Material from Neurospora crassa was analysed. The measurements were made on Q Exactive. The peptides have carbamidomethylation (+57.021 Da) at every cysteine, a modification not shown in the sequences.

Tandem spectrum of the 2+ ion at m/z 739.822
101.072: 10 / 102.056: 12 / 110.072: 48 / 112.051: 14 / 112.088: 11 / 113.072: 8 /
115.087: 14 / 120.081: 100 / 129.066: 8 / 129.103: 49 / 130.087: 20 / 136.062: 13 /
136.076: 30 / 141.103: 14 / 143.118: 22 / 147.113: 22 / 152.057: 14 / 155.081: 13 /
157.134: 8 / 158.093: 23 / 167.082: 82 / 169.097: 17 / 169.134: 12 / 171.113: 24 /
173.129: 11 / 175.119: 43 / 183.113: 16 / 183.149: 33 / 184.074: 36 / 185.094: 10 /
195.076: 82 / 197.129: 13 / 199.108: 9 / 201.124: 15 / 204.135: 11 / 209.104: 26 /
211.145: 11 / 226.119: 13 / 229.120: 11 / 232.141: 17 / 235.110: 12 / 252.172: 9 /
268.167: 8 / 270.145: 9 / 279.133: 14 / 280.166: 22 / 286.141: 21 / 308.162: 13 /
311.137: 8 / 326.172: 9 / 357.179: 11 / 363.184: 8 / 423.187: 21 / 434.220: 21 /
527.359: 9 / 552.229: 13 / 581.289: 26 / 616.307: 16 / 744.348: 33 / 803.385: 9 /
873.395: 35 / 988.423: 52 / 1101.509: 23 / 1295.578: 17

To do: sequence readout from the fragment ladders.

Precursor record: m/z 739.822 | charge 2+ | neutral mass 1477.629 Da.

With water plus a proton (19.018) as the starting point, the y ladder from the C-terminus reads:
y1 175.119: +156.101 = R
y2 232.141: +57.022 = G
y3 363.184: +131.043 = M
y4 434.220: +71.036 = A
y5 581.289: +147.069 = F
y6 744.348: +163.059 = Y
y7 873.395: +129.047 = E
y8 988.423: +115.028 = D
y9 1101.509: +113.086 = L/I
From the final y ion to the whole peptide (MH+): 377.13 = an open gap

The steps fix [377.13 Da]LDEYFAMGR, where a mass stands for residues that they leave open. Leu and Ile weigh the same, so both are written L.

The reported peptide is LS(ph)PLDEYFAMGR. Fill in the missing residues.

377.13 = LS(ph)P (calculated 377.135)
Whole peptide: calculated 1477.631 Da, measured 1477.629.

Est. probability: 99%
Ions assigned: 175.119 y1 +R, 232.141 y2 +G, 363.184 y3 +M, 434.220 y4 +A, 581.289 y5 +F, 744.348 y6 +Y, 873.395 y7 +E, 988.423 y8 +D, 1101.509 y9 +L, 158.093 y1-NH3, 183.113 b2-H3PO4, 280.166 b3-H3PO4, 326.172 internal PLD, 102.056 Imm-E, 112.088 Imm-R-NH3, 120.081 Imm-F, 136.076 Imm-Y